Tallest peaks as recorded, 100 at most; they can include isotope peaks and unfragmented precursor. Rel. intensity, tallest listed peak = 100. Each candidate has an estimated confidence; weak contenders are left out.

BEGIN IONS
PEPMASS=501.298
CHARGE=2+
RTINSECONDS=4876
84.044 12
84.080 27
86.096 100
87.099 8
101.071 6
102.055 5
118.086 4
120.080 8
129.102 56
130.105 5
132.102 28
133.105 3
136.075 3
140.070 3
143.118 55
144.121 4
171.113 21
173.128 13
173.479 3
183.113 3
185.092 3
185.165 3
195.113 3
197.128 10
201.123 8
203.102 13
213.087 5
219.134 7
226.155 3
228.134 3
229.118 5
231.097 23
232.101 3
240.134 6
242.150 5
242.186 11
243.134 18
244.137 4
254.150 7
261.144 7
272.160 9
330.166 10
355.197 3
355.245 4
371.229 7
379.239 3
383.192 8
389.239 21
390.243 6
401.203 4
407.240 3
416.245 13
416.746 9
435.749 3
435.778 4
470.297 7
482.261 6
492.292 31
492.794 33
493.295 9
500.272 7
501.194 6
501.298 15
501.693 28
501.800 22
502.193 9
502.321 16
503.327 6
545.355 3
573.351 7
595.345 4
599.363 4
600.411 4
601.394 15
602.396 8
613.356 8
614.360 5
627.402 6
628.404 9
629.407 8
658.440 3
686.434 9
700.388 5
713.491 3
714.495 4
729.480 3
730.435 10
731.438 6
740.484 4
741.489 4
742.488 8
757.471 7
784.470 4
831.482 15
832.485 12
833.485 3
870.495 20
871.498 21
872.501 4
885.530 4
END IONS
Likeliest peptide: GLTEVLKEI (high)
Modified residues: none | Elemental formula: C45H80N10O15 | Intensity explained: 66% | Cleavages seen: 6 of 8 | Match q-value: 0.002 | Source protein: Inactive tyrosine-protein kinase PEAK1 (PEAK1, Q9H792) | Location: 148-156 | Protein's organism: Homo sapiens | Precursor neutral mass: 1000.581 Da
Annotated peaks:
mz,ion
84.044,imm(E-18)
84.080,imm(K-17)
86.096,imm(L/I)
87.099,imm(L/I) 13C
102.055,imm(E)
132.102,y(1)
133.105,y(1) 13C
143.118,a(2)
144.121,a(2) 13C
171.113,b(2)
201.123,internal EV-28
203.102,internal TE-28
213.087,internal TE-18
229.118,internal EV
231.097,internal TE
232.101,internal TE 13C
242.186,internal LK
243.134,y(2)-18
244.137,y(2)-18 13C
254.150,b(3)-18
261.144,y(2)
272.160,b(3)
330.166,internal TEV
371.229,b(7)(2+)
383.192,b(4)-18
389.239,y(3)
390.243,y(3) 13C
401.203,b(4)
407.240,y(7)-18(2+)
416.245,y(7)(2+)
416.746,y(7)(2+) 13C
435.749,b(8)(2+)
470.297,internal EVLK
482.261,b(5)-18
492.292,p-18(2+)
492.794,p-18(2+) 13C
493.295,p-18(2+) 13C2
501.298,p(2+)
595.345,b(6)-18
601.394,y(5)
602.396,y(5) 13C
613.356,b(6)
614.360,b(6) 13C
730.435,y(6)
731.438,y(6) 13C
831.482,y(7)
832.485,y(7) 13C
833.485,y(7) 13C2
870.495,b(8)
871.498,b(8) 13C
872.501,b(8) 13C2

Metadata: The analysed material came from Homo sapiens. The sample: run type: fraction series; strain: SK-N-MC expressing HLA-A*02:01; material: cells; health: Ewing sarcoma; treatment: interferon gamma; dose: 100 IU/mL; time: 24 h; extract: HLA class I peptides (bb7.2 immunoprecipitation); fraction: 10. Note that the peptides were measured with no protease digestion. Mass spectrometer: Orbitrap Fusion. Fragmentation method: HCD.